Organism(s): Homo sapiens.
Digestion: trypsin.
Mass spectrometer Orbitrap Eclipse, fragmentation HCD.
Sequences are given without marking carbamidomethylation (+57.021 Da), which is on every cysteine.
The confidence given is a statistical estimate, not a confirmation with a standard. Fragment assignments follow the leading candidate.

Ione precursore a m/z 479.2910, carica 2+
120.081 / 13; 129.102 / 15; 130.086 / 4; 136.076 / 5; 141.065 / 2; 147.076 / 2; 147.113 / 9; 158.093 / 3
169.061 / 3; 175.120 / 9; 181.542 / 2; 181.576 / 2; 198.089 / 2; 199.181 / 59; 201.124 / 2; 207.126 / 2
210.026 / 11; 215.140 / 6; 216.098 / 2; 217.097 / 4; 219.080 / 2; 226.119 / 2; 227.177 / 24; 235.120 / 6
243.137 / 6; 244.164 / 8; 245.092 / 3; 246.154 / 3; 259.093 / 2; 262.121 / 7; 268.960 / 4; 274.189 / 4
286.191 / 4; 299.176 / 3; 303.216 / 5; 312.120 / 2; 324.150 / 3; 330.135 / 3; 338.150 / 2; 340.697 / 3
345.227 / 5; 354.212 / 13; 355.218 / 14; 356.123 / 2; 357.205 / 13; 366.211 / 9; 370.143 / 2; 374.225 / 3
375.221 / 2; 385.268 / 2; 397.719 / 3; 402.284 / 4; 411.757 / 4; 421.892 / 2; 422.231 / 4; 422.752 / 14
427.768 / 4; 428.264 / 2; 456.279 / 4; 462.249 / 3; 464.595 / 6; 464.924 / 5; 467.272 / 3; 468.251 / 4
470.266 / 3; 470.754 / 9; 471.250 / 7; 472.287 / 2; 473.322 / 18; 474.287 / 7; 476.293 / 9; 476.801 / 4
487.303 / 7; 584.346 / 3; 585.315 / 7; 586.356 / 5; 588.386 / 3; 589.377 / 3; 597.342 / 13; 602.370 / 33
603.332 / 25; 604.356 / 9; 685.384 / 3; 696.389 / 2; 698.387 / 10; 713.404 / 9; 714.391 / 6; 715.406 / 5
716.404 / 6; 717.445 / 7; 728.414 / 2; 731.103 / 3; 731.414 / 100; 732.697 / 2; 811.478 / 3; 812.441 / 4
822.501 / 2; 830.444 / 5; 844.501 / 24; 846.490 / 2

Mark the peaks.
y1+ 147.113 | y2+ 303.216 | y3+ 402.284 | y4+ 473.322 | y5+ 602.370 | y6+ 731.414 | y6++ 366.211 | y7+ 844.501 | y7++ 422.752 | b2+ 227.177 | b7+ 811.478 | y1-H2O+ 129.102 | y1-NH3+ 130.086 | y2-NH3+ 286.191 | y5-H2O+ 584.346 | y6-H2O+ 713.404 | y6-NH3+ 714.391 | y6-H2O++ 357.205 | b7-NH3++ 397.719 | a2+ 199.181 | internal LE-CO 215.140 | internal LE 243.137 | internal EE 259.093 | internal EEA-H2O 312.120 | internal EEA 330.135

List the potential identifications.
  LLEEAVRK - very strong, 99%